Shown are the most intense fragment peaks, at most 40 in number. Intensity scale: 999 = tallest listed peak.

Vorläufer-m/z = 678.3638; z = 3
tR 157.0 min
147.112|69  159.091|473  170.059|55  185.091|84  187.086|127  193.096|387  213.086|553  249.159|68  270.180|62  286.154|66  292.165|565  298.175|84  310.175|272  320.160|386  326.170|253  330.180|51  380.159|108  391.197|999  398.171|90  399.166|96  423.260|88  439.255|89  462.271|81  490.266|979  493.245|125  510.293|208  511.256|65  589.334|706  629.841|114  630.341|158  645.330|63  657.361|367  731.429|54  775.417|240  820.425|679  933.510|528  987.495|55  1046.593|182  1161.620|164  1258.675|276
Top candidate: [Carbamidomethyl]-YVAVVWPDILYFSIYK [0.75]
Marked peaks: 147.112 [y1] | 310.175 [y2] | 423.260 [y3] | 510.293 [y4] | 657.361 [y5] | 820.425 [y6] | 933.510 [y7] | 1046.593 [y8] | 1161.620 [y9] | 1258.675 [y10] | 629.841 [y10^2] | 320.160 [b2] | 391.197 [b3] | 490.266 [b4] | 589.334 [b5] | 775.417 [b6] | 987.495 [b8] | 193.096 [a1] | 292.165 [a2] | 462.271 [a4] | 185.091 [internal PD-28] | 213.086 [internal PD] | 270.180 [internal VAV] | 286.154 [internal VW] | 326.170 [internal PDI] | 380.159 [internal YFS-18] | 398.171 [internal YFS] | 399.166 [internal WPD] | 439.255 [internal PDIL] | 511.256 [internal LYFS] | 159.091 [imm. W] | 630.341 [y10^2+i]

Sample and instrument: Organism(s): Arabidopsis thaliana. Protein cleavage by trypsin.